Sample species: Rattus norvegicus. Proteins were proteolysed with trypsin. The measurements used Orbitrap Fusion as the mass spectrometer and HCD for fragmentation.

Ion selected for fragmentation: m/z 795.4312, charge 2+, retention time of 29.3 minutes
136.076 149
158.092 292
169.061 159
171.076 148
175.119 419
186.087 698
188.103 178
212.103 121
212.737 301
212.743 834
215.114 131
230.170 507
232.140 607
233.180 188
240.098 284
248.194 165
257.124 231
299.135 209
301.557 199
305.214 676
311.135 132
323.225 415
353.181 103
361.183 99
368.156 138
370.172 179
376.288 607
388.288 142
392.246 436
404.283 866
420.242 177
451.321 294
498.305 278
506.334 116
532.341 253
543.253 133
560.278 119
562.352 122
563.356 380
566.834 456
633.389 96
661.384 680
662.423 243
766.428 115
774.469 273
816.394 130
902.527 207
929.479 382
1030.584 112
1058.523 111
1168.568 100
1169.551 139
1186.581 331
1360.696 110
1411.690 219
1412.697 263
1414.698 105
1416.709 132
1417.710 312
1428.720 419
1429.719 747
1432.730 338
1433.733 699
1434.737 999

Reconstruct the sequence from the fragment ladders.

Neutral mass 1588.848 Da (precursor m/z 795.4312, 2+).

y ions in order from the C-terminus, measured from water plus a proton (19.018):
y1 175.119: +156.101 = R
y2 232.140: +57.021 = G
y3 361.183: +129.043 = E
y5 560.278: +199.095 = a gap consistent with A + Q
y7 816.394: +256.116 = tentatively Q + Q
y8 929.479: +113.085 = L/I
y9 1058.523: +129.044 = E
y10 1186.581: +128.058 = Q
Remaining mass between the last y ion and MH+: 403.27 = V with the terminal +304.21

Start at 1.007 (a proton) and follow the b series from the N-terminus:
b1 404.283: +403.276 = V with the terminal +304.21
b2 532.341: +128.058 = Q
b3 661.384: +129.043 = E
b4 774.469: +113.085 = L/I
b5 902.527: +128.058 = Q
b6 1030.584: +128.057 = Q

Sequence with mass gaps: [+304.2071]-VQELQQ[199.095]EGR. Read L as L or I.

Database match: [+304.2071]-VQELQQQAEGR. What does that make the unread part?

The gap of 199.095 is QA, calculated 199.096.
Calculated mass 1588.849 Da; observed 1588.848 Da.

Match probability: 99%
Ions assigned: 158.09 y1-NH3; 175.12 y1; 215.11 y2-NH3; 232.14 y2; 305.21 whole tag; 361.18 y3; 376.29 a1; 404.28 b1; 532.34 b2; 543.25 y5-NH3; 560.28 y5; 633.39 a3; 661.38 b3; 774.47 b4; 816.39 y7; 902.53 b5; 929.48 y8; 1030.58 b6; 1058.52 y9; 1168.57 y10-H2O; 1169.55 y10-NH3; 1186.58 y10